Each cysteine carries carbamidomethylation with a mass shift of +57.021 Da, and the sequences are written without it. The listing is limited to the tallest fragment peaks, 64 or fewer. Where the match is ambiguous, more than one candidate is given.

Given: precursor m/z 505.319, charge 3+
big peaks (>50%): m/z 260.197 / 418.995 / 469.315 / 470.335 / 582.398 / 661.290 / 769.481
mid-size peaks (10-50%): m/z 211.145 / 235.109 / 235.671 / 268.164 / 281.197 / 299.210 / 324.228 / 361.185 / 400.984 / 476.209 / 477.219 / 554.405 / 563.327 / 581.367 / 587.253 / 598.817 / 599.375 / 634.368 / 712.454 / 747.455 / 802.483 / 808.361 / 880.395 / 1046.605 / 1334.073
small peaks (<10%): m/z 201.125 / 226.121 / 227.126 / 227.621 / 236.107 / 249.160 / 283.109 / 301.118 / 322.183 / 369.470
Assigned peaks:
  260.197 y2
  470.335 y4
  235.671 y4^2
  599.375 y5
  712.454 y6
  769.481 y7
  299.210 b3
  469.315 b5
  582.398 b6
  802.483 b8
  581.367 y5-H2O
  281.197 b3-H2O
  554.405 a6
  211.145 int(PL)
  324.228 int(PLL)
Suggested sequence: KGLLGLYGLEPLLK
How sure: confident, 99%
Calculated mass: 1512.9280 Da
Backbone bonds with an ion: 8 of 13
Protein: Purple acid phosphatase (LOC113512971, A0A6J1WFX8)
Probable co-eluting peptide: ATIFSLAFGQDADR/3 at m/z 504.59, with y3 361.185, y4 476.209, y6 661.290, y7 808.361

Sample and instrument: Source species: Galleria mellonella. Experimental condition: material: saliva; time: larva; medium: beeswax. Proteolysis was carried out with trypsin. The experiment used Q Exactive HF as its mass spectrometer.